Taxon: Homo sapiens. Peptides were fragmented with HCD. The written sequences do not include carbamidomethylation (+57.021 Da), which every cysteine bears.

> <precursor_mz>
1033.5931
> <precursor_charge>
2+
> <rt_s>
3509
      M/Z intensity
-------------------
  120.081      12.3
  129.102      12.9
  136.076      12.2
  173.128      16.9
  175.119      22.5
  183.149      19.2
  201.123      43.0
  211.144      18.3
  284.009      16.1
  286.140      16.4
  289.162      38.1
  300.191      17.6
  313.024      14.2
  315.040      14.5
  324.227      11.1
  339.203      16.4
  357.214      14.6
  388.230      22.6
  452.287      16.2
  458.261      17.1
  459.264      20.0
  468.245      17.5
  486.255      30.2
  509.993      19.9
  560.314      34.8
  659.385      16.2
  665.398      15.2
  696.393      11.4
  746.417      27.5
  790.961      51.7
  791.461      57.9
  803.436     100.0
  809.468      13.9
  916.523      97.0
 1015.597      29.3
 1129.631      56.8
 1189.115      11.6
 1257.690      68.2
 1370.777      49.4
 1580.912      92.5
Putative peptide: SLVGEPILQNVLGSVTAVNR
Est. probability: 0.90
Not ruled out: none
Mods: none
Chemical formula: C90H156N26O29
From protein: BPI fold-containing family B member 3 (BPIFB3, P59826)
Protein positions: 42-61
Neutral mass: 2065.172 Da
Residues whose order the peaks leave open: S1-L2, P6-I7
Peaks accounted for:
mz,ion
173.128,a2
175.119,y1
183.149,internal-PI-CO
201.123,b2
211.144,internal-PI
286.140,internal-VGE
289.162,y2
300.191,b3
324.227,internal-PIL
339.203,b4-H2O
357.214,b4
388.230,y3
452.287,internal-PILQ
458.261,a5
459.264,y4
468.245,b5-H2O
486.255,b5
560.314,y5
659.385,y6
665.398,internal-PILQNV
696.393,b7
746.417,y7
790.961,y15 2+
791.461,b8-H2O
803.436,y8
809.468,b8
916.523,y9
1015.597,y10
1129.631,y11
1257.690,y12
1370.777,y13
1580.912,y15